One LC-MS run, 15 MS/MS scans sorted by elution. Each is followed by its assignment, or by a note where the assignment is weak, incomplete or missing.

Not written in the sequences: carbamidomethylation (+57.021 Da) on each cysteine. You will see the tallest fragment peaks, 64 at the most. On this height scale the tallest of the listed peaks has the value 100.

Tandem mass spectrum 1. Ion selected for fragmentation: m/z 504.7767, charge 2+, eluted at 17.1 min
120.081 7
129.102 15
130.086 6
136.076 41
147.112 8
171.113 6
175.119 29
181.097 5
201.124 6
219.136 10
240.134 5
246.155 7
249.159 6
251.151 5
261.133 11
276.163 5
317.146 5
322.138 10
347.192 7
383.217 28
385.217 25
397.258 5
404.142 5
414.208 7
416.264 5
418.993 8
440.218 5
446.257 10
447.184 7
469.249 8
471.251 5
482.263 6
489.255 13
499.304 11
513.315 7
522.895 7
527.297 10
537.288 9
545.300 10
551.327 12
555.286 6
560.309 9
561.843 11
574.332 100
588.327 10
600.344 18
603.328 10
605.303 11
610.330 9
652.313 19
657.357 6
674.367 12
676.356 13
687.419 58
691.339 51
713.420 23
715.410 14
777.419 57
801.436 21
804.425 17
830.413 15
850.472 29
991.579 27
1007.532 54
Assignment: SAYLAGVATR, 0.65
Fragment matches: 175.12: y1; 276.16: y2; 574.33: y6; 687.42: y7; 850.47: y8; 322.14: b3; 136.08: immonium Y

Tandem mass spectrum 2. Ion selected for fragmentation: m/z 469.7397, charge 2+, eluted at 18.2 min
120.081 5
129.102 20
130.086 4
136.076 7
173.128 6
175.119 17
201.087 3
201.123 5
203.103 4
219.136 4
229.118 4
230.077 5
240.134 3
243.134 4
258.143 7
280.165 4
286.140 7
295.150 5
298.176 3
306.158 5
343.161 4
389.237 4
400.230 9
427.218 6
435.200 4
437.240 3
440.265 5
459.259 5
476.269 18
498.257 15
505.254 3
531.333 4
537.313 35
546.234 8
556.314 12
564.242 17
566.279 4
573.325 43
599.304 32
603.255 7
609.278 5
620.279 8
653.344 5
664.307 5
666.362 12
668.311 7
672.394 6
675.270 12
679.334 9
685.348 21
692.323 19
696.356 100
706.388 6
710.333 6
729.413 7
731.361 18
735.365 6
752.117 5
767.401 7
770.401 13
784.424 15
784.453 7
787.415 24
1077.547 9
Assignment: not identified
Some peaks fit a peptide that may have been co-isolated: SSEALKDVPSLEK, 3+, precursor 468.25. Ions: 389.24: y3; 476.27: y4; 573.33: y5; 672.39: y6; 731.36: b7; 787.42: y7

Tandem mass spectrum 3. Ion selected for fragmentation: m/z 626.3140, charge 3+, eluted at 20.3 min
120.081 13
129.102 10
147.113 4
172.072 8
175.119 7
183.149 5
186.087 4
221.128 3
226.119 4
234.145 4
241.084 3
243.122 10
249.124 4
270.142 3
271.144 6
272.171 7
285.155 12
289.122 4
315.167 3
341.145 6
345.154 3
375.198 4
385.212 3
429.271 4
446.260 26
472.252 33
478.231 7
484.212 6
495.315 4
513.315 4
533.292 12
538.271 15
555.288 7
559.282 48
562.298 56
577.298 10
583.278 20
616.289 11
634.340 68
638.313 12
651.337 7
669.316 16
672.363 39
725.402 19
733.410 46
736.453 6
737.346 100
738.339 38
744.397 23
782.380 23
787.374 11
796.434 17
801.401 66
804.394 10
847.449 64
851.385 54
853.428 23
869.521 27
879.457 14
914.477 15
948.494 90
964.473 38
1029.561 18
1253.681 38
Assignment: YDKAVIEEQELSPEAR, 0.95
Order taken from the database: Y1-A4, I6-Q9, E14-A15
Fragment matches: 175.12: y1; 375.20: y3; 472.25: y4; 559.28: y5; 672.36: y6; 801.40: y7; 478.23: b4; 577.30: b5; 271.14: y5-H2O(2+)

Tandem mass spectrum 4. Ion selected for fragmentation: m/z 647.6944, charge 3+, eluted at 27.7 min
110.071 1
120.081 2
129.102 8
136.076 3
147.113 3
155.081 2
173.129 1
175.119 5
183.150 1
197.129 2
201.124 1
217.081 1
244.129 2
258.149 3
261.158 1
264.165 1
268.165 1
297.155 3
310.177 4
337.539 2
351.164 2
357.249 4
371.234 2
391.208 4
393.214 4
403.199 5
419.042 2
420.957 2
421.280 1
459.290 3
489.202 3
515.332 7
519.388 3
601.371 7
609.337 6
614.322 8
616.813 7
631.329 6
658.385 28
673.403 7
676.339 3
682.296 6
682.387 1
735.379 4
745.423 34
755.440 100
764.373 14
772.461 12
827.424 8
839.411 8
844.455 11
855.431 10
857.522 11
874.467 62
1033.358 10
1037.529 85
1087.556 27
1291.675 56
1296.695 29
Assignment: LKSATELGATDVPGAAAQLK, 0.90
Order taken from the database: L1-D11, A17-L19
Fragment matches: 147.11: y1; 459.29: y4; 601.37: y6; 658.39: y7; 755.44: y8; 1087.56: b11; 129.10: y1-H2O; 371.23: y3-NH3; 297.16: PGAA internal

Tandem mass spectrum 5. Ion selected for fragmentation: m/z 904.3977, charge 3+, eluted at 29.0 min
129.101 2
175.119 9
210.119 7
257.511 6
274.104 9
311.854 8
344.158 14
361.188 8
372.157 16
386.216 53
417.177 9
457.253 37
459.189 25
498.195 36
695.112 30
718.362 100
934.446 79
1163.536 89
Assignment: no reliable match

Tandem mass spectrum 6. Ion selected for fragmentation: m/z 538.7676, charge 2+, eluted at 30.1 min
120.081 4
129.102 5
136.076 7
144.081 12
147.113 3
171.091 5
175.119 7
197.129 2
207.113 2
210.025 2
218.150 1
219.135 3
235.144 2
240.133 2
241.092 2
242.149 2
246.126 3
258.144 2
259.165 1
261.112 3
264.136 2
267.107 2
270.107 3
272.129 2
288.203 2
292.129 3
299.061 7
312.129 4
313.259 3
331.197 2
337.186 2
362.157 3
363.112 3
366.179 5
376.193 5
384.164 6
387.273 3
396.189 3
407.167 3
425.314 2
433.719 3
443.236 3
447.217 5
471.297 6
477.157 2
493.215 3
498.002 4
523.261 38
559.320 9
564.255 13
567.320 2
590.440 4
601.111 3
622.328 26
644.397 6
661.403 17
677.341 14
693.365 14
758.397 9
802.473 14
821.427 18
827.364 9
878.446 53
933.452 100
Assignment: unknown

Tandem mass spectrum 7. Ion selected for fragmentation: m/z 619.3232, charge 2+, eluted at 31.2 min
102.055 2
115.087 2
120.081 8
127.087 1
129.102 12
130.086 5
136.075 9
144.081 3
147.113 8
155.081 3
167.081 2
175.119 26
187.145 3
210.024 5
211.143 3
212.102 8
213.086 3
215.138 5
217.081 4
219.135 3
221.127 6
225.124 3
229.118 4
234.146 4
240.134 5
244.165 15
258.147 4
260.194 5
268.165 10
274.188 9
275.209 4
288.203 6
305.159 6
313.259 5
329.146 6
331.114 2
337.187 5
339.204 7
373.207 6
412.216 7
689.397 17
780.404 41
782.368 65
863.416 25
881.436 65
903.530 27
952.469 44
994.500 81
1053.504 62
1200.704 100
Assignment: ALTAVSYDELR, 0.90
Order taken from the database: A1-T3, S6-E9
Fragment matches: 175.12: y1; 288.20: y2; 782.37: y6; 881.44: y7; 952.47: y8; 268.17: b3-H2O; 339.20: b4-H2O; 187.15: LT-CO internal; 215.14: LT internal; 240.13: AVS-H2O internal; 258.15: AVS internal; 102.06: immonium E; 136.08: immonium Y

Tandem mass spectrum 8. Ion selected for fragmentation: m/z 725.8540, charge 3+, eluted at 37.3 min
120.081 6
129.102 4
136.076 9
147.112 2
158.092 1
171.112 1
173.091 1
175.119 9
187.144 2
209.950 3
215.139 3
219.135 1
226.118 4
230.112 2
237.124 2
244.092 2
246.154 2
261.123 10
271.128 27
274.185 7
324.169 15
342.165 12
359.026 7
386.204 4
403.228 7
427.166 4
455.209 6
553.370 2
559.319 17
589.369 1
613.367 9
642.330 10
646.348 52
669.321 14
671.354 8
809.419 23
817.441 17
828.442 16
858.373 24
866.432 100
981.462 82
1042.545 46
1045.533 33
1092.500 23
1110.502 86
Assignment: not identified

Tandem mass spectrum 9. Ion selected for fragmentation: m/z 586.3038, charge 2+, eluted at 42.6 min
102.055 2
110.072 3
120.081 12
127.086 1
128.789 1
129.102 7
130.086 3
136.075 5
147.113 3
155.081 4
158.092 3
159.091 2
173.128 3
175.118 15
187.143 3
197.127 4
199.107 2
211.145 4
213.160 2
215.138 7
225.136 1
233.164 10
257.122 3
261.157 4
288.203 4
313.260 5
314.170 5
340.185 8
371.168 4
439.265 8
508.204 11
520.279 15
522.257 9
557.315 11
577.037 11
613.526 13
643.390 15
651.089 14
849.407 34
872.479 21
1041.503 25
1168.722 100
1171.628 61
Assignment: none found

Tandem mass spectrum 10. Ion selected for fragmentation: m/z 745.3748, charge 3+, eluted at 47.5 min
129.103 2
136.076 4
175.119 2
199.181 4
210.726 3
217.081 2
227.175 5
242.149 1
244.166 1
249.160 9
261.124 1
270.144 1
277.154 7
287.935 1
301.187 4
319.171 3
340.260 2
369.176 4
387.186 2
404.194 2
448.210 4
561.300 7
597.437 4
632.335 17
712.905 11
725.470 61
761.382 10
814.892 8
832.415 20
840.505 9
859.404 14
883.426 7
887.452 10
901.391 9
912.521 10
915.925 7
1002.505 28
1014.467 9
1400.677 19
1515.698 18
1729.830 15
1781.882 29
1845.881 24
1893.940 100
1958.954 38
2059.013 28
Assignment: AFGLSREVGDAVAEAEATERR, 0.60
Fragment matches: 175.12: y1; 561.30: y4; 632.34: y5; 832.42: y7; 1845.88: y17; 1958.95: y18; 761.38: b7

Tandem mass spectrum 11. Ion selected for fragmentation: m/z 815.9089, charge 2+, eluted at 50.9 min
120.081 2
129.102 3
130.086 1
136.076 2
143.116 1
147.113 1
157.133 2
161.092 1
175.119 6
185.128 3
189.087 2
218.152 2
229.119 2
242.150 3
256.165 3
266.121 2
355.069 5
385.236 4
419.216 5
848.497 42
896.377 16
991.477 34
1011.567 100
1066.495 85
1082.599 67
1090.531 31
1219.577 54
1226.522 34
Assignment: TSGSDTAYSFQLVVR, 0.90
Order taken from the database: T1-S2, G3-T6, S9-V14
Fragment matches: 175.12: y1; 848.50: y7; 1011.57: y8; 1082.60: y9; 189.09: b2; 161.09: a2; 242.15: QL internal; 120.08: immonium F; 136.08: immonium Y

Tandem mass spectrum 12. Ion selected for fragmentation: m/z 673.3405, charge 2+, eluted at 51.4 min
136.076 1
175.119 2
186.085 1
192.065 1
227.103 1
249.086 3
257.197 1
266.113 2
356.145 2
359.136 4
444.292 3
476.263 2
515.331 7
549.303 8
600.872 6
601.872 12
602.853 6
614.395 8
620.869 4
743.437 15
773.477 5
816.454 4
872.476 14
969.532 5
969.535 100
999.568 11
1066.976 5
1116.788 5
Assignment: unidentified

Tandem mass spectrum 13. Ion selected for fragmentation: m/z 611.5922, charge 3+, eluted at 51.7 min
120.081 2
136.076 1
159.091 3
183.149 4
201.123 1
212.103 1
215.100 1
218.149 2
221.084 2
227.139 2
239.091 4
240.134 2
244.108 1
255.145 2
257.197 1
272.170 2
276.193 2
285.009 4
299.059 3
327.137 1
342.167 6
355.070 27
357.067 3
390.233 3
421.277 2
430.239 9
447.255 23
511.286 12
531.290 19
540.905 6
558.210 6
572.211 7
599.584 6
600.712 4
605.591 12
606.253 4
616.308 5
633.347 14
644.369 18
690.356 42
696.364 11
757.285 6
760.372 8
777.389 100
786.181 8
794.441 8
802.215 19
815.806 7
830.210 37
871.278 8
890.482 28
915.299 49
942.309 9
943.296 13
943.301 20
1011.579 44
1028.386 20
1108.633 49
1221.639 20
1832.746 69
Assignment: unidentified

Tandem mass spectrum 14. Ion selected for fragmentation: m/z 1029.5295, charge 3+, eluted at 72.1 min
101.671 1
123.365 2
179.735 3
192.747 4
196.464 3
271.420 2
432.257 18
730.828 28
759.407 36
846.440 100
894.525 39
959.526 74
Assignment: ALQGTVVGLEDQLAQSSSSNAALSQQASGLR, 0.60
Fragment matches: 432.26: y4; 759.41: y7; 846.44: y8; 959.53: y9

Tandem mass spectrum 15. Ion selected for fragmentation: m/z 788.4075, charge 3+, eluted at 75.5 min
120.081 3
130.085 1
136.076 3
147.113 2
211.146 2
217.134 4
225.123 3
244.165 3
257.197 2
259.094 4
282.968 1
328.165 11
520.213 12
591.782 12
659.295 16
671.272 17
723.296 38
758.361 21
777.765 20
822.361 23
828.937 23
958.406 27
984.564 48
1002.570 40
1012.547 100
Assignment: ELGQARPIFPFTAIVGQDEM[Oxidation]K, 0.60
Fragment matches: 147.11: y1; 723.30: y6; 822.36: y7; 1012.55: b9; 130.09: y1-NH3; 520.21: y4-H2O; 659.30: y6-CH4SO; 225.12: b2-H2O; 984.56: a9; 211.15: PI internal; 120.08: immonium F

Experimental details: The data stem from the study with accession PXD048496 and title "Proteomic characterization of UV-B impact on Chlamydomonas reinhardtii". Source species: Chlamydomonas reinhardtii. Sample details: material: cells, membrane-enriched pellet; treatment: UV-B; time: 16 h; medium: High Salt Medium. The peptides result from digestion with trypsin. Note that the instrument was Q Exactive HF.